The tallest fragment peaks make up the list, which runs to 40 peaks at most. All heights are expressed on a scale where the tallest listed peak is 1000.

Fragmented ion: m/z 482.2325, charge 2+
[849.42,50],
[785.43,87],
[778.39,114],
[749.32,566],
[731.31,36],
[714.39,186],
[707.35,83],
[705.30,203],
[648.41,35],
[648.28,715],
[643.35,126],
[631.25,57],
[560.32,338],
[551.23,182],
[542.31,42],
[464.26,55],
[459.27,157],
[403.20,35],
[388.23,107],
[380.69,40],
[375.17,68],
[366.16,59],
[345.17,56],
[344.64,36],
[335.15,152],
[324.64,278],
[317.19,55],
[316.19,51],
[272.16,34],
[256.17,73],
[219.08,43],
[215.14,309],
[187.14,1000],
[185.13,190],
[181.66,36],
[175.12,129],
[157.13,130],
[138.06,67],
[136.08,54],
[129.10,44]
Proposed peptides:
- TITPSEC[Carbamidomethyl]R: 0.99
Error: +1.4 ppm
Backbone bonds with an ion: 5 of 7
Order not fixed by the main ion series: T1-I2, S5-E6
Annotated peaks:
  175.12 y1+
  187.14 a2+
  215.14 b2+
  316.19 b3+
  324.64 y5++
  335.15 y2+
  366.16 y6-H2O++
  375.17 y6++
  551.23 y4+
  631.25 y5-NH3+
  648.28 y5+
  731.31 y6-H2O+
  749.32 y6+
Likely co-fragmented peptide: LAAM[Oxidation]TAAAAR (2+), giving b2+ 185.13, b3+ 256.17, y3+ 317.19, y4+ 388.23, b4+ 403.20, y5+ 459.27, y6+ 560.32, y7+ 707.35, y8+ 778.39

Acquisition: Species of origin: Mycobacterium tuberculosis H37Rv. Enzymatic digestion was performed using trypsin. Instrument for these spectra: Orbitrap Eclipse.